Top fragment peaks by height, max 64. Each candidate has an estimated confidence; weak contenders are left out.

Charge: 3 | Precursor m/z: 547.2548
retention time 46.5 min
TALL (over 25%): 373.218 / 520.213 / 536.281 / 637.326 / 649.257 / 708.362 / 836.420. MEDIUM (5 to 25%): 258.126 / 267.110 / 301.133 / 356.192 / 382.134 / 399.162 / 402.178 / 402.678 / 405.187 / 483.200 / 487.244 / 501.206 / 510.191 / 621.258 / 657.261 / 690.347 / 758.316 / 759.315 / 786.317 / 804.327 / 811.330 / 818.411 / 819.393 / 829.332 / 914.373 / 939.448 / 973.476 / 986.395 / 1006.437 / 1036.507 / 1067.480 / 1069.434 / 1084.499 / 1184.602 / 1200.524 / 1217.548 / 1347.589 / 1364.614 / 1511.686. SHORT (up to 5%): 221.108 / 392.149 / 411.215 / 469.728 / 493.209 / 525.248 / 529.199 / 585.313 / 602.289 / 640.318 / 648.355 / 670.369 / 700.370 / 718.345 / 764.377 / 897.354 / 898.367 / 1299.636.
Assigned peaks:
356.192: y3-NH3
373.218: y3
382.134: int(DEH)
405.187: b3-H2O
487.244: y8++
493.209: b8-H2O++
510.191: int(DEHQ)
520.213: b4-H2O
529.199: int(FDEH)
536.281: y4
637.326: y5
649.257: b5-H2O
690.347: y6-H2O
708.362: y6
786.317: b6-H2O
804.327: b6
818.411: y7-H2O
819.393: y7-NH3
836.420: y7
914.373: b7-H2O
973.476: y8
986.395: b8-NH3
1200.524: y10-NH3
1217.548: y10
1347.589: y11-NH3
1364.614: y11
1511.686: y12
Likeliest peptide: QFFDEHQATYPTR
Conf.: very high, 99%
Modifications: none
Molecular formula: C74H102N20O23
Calculated mass: 1638.7427 Da
Intensity explained: 73%
Protein: Putative reactive intermediate deaminase TdcF (tdcF, P0AGL2)
Protein positions: 93-105
Species: Escherichia coli
Neutral mass: 1638.743 Da
Residues the ladder does not order: D4-E5, P11-R13

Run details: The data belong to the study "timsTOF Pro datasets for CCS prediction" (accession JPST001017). In terms of species, the sample is from Escherichia coli. Experimental condition: run type: fraction series; extract: tryptic digest, SCX StageTip fractionation; fraction: SCX fraction 1. Peptides were produced with trypsin as the protease. The spectra were recorded on timsTOF Pro.